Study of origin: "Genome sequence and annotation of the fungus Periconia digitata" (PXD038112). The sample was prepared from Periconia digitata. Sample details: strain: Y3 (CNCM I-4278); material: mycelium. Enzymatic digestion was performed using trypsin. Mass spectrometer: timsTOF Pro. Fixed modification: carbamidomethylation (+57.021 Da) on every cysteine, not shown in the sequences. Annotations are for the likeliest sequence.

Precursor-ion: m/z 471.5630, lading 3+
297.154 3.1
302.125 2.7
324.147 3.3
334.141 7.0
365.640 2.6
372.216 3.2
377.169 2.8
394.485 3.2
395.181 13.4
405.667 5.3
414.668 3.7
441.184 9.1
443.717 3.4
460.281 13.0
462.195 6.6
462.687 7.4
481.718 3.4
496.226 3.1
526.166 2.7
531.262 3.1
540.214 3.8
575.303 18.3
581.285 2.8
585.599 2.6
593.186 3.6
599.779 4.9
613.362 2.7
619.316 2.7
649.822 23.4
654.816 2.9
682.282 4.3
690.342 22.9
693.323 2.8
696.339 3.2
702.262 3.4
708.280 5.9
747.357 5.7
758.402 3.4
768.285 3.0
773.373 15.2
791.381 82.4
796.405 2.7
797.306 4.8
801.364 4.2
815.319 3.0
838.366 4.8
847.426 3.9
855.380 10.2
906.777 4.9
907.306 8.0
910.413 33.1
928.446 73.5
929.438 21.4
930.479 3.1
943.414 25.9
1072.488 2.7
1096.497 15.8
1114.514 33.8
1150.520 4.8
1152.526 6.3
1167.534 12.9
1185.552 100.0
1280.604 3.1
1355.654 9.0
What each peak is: 460.281 is y4 | 575.303 is y5 +D | 791.381 is y7 +TD | 928.446 is y8 +H | 1114.514 is y9 +W | 1185.552 is y10 +A | 649.822 is y11(2+) +L | 1355.654 is y12 +G | 372.216 is y3-17 | 773.373 is y7-18 | 1096.497 is y9-18 | 1167.534 is y10-18 | 395.181 is internal AWH | 496.226 is internal AWHT | 540.214 is internal WHTD
Potential peptides:
1) GGLAWHTDDATLR - near certain
Calculated monoisotopic mass: 1411.6844 Da | Precursor error: -12.2 ppm | Matched intensity: 59% | Backbone bonds with an ion: 8 of 12 | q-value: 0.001 | From protein: RRM domain-containing protein (PDIGIT_LOCUS2081, A0A9W4U7F3) | Cleavage: one end was not made by the enzyme | Residues the ladder does not order: T7-D8, A10-R13